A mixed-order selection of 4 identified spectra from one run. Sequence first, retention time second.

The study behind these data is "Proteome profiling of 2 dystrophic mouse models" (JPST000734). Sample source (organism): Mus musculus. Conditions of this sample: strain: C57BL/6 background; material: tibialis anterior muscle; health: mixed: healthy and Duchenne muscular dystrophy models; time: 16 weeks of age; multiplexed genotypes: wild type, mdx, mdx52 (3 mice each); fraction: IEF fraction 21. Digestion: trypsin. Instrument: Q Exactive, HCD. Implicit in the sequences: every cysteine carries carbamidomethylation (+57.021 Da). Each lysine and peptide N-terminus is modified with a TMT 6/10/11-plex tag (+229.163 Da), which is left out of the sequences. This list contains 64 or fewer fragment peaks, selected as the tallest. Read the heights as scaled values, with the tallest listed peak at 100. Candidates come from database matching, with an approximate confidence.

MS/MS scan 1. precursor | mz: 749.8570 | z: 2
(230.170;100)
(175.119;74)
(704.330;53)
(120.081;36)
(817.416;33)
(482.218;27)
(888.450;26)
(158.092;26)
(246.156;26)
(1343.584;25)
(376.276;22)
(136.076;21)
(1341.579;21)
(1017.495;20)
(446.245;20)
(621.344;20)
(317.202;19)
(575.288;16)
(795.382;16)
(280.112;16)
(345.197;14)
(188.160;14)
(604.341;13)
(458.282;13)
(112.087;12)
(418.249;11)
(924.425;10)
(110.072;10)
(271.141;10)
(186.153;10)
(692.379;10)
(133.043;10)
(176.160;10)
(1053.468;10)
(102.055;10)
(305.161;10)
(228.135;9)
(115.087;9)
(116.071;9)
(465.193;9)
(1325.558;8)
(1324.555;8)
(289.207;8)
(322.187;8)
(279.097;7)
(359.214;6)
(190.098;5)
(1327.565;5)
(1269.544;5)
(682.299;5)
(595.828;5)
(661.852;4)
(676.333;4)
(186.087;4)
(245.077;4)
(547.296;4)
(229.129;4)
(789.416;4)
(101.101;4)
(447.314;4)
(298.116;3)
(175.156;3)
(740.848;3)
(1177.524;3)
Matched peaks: 175.119 y1 | 322.187 y2 | 482.218 y3 | 682.299 y5 | 795.382 y6 | 924.425 y7 | 1053.468 y8 | 317.202 b1 | 446.245 b2 | 575.288 b3 | 704.330 b4 | 817.416 b5 | 888.450 b6 | 1017.495 b7 | 1177.524 b8 | 158.092 y1-NH3 | 305.161 y2-NH3 | 465.193 y3-NH3 | 289.207 a1 | 418.249 a2 | 547.296 a3 | 676.333 a4 | 789.416 a5 | 740.848 prec-H2O²⁺ | 102.055 imm(E) | 112.087 imm(R-NH3) | 120.081 imm(F) | 133.043 imm(C(cam)) | 230.170 tag ion
Proposed peptides:
* SEEELAECFR	99%
Recorded at 43.5 min

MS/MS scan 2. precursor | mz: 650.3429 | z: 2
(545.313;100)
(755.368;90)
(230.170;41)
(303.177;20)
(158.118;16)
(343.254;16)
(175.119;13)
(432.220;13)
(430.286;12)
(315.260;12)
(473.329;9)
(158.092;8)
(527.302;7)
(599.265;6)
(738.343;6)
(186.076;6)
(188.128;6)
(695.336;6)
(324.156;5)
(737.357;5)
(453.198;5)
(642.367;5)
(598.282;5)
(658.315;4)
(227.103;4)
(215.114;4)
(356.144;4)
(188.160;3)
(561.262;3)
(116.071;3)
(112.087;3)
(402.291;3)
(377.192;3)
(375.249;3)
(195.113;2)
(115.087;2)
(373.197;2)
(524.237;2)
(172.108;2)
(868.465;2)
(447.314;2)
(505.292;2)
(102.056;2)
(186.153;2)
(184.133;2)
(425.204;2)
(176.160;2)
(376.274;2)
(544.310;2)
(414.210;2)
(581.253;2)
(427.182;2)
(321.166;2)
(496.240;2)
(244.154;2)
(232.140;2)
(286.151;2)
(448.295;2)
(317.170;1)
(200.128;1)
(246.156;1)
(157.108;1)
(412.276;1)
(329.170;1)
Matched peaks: 175.119 y1 | 232.140 y2 | 303.177 y3 | 432.220 y4 | 561.262 y5 | 658.315 y6 | 755.368 y7 | 343.254 b1 | 430.286 b2 | 545.313 b3 | 642.367 b4 | 868.465 b6 | 157.108 y1-H2O | 158.092 y1-NH3 | 215.114 y2-NH3 | 286.151 y3-NH3 | 414.210 y4-H2O | 737.357 y7-H2O | 738.343 y7-NH3 | 412.276 b2-H2O | 527.302 b3-H2O | 315.260 a1 | 402.291 a2 | 195.113 int. PP | 227.103 int. PE | 324.156 int. PPE | 356.144 int. PEE | 427.182 int. PEEA | 453.198 int. PPEE | 524.237 int. PPEEA | 581.253 int. PPEEAG | 102.056 imm(E) | 112.087 imm(R-NH3) | 230.170 tag ion
Proposed peptides:
* LSDPPEEAGR	99%
Recorded at 27.7 min

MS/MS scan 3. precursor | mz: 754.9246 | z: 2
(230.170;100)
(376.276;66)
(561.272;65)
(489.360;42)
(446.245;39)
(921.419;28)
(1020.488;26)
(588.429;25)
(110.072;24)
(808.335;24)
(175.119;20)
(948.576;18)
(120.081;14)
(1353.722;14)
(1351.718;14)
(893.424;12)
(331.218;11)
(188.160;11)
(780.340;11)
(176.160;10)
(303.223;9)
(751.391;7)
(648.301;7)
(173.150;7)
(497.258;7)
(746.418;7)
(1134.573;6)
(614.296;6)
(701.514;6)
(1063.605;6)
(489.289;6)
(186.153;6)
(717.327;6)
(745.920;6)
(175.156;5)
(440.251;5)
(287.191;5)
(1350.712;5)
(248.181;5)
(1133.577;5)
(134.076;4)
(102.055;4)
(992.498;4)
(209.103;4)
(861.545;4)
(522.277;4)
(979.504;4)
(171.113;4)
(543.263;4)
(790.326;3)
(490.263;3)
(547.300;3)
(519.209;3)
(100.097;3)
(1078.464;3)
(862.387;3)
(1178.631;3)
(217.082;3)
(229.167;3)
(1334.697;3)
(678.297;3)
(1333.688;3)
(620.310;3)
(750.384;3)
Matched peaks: 376.276 y1 | 489.360 y2 | 588.429 y3 | 701.514 y4 | 861.545 y5 | 948.576 y6 | 1063.605 y7 | 1178.631 y8 | 331.218 b1 | 446.245 b2 | 561.272 b3 | 648.301 b4 | 808.335 b5 | 921.419 b6 | 1020.488 b7 | 1133.577 b8 | 543.263 b3-H2O | 790.326 b5-H2O | 303.223 a1 | 620.310 a4 | 780.340 a5 | 893.424 a6 | 992.498 a7 | 745.920 prec-H2O²⁺ | 230.170 tag ion | 746.418 prec-H2O²⁺ M+1 | 1134.573 b8 M+1
Proposed peptides:
* TDDSCIVLK	99%
Recorded at 42.6 min

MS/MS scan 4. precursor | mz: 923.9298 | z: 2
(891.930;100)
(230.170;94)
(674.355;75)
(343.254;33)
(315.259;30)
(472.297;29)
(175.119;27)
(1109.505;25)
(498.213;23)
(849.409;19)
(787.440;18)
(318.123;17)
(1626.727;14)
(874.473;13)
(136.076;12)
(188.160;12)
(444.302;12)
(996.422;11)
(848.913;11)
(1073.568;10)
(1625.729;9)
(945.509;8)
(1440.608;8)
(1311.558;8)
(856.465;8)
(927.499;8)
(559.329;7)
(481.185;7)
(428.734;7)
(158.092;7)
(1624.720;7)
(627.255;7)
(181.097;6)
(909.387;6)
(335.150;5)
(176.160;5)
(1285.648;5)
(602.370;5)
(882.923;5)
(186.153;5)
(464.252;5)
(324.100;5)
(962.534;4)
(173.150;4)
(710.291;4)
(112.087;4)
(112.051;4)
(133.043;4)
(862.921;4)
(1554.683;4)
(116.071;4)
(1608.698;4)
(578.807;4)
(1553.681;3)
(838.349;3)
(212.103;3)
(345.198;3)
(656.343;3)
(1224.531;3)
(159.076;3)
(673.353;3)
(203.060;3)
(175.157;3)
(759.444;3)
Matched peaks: 175.119 y1 | 335.150 y2 | 498.213 y3 | 627.255 y4 | 343.254 b1 | 472.297 b2 | 559.329 b3 | 674.355 b4 | 787.440 b5 | 874.473 b6 | 945.509 b7 | 1073.568 b8 | 158.092 y1-NH3 | 318.123 y2-NH3 | 481.185 y3-NH3 | 710.291 y5-CH4SO | 838.349 y6-CH4SO | 909.387 y7-CH4SO | 996.422 y8-CH4SO | 1109.505 y9-CH4SO | 1224.531 y10-CH4SO | 1311.558 y11-CH4SO | 1440.608 y12-CH4SO | 656.343 b4-H2O | 856.465 b6-H2O | 927.499 b7-H2O | 1285.648 b10-CH4SO | 315.259 a1 | 444.302 a2 | 759.444 a5 | 891.930 prec-CH4SO²⁺ | 159.076 int. SA | 324.100 int. YC | 112.087 imm(R-NH3) | 133.043 imm(C(cam)) | 136.076 imm(Y) | 230.170 tag ion
Proposed peptides:
* LESDISAQM[+15.9949]EYCR	99%
Recorded at 38.8 min